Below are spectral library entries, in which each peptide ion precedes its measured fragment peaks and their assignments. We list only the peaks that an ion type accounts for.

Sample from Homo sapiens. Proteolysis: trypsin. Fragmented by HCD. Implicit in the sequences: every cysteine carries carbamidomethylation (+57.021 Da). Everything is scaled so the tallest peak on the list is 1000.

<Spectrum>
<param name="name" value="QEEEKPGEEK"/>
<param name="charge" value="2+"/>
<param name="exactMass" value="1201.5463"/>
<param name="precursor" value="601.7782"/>
<mz_array>101.071 102.055 129.102 130.086 147.112 187.071 230.113 240.097 241.082 258.108 258.144 259.092 276.155 284.124 369.139 387.187 413.166 462.218 498.183 519.721 528.727 541.260 559.271 592.774 626.276 687.364 816.403 909.387 910.381 927.439 945.451 1074.491</mz_array>
<intensity_array>46 177 510 136 177 35 131 138 259 58 253 47 199 102 54 35 103 59 54 39 108 182 1000 831 60 221 58 37 39 52 188 38</intensity_array>
<ion>"a1" "imm E" "y1-H2O" "y1-NH3" "y1" "internal GE" "a2" "b2-H2O" "b2-NH3" "b2" "y2-H2O" "internal EE" "y2" "internal PGE" "b3-H2O" "y3-H2O" "internal PGEE" "y4" "b4-H2O" "b9-H2O++" "b9++" "y5-H2O" "y5" "precursor-H2O++" "b5-H2O" "y6" "y7" "b8-H2O" "b8-NH3" "y8-H2O" "y8" "y9"</ion>
</Spectrum>
Estimated confidence: firm, 99%

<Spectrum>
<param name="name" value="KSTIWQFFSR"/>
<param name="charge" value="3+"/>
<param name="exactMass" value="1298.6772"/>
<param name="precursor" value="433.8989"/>
<mz_array>120.081 175.119 205.114 245.125 262.151 278.648 308.676 315.145 333.671 372.706 402.271 409.219 430.265 556.287 616.345 667.318 684.347 727.383 744.404 891.470</mz_array>
<intensity_array>257 28 31 36 147 39 170 42 39 23 35 474 383 1000 135 219 143 43 166 27</intensity_array>
<ion>"imm F" "y1" "y3++" "y2-NH3" "y2" "y4++" "b5++" "internal WQ" "y5-H2O++" "b6++" "a4" "y3" "b4" "y4" "b5" "y5-NH3" "y5" "b6-NH3" "b6" "b7"</ion>
</Spectrum>
Estimated confidence: firm, 99%